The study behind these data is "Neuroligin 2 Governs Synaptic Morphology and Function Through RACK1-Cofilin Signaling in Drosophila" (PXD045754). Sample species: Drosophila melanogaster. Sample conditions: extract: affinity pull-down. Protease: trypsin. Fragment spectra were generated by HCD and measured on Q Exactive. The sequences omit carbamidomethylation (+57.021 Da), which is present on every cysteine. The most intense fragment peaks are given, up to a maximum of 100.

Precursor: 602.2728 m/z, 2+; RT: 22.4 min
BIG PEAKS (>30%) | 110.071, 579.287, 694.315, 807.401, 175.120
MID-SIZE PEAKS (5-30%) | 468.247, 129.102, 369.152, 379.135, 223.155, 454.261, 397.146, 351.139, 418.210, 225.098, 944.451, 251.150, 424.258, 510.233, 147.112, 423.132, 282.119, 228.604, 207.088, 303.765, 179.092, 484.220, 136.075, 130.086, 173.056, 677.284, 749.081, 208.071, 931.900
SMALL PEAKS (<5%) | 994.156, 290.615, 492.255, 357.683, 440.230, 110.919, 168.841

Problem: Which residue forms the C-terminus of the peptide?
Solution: R (arginine).

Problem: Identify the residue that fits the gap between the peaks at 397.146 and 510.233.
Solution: The gap comes to 113.087. The residue that fits is leucine or isoleucine (L/I), residue mass 113.084.

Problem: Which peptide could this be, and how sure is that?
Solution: DGSHLDSGPYR (prob. 0.99)

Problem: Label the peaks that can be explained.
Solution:
| m/z | ion |
|---|---|
| 110.071 | imm H |
| 136.075 | imm Y |
| 173.056 | b2 |
| 175.120 | y1 |
| 207.088 | SH-H2O internal |
| 223.155 | HL-CO internal |
| 225.098 | SH internal |
| 251.150 | HL internal |
| 282.119 | GSH internal |
| 369.152 | a4 |
| 379.135 | b4-H2O |
| 397.146 | b4 |
| 418.210 | y3-NH3 |
| 492.255 | y4 |
| 510.233 | b5 |
| 579.287 | y5 |
| 677.284 | y6-NH3 |
| 694.315 | y6 |
| 807.401 | y7 |
| 944.451 | y8 |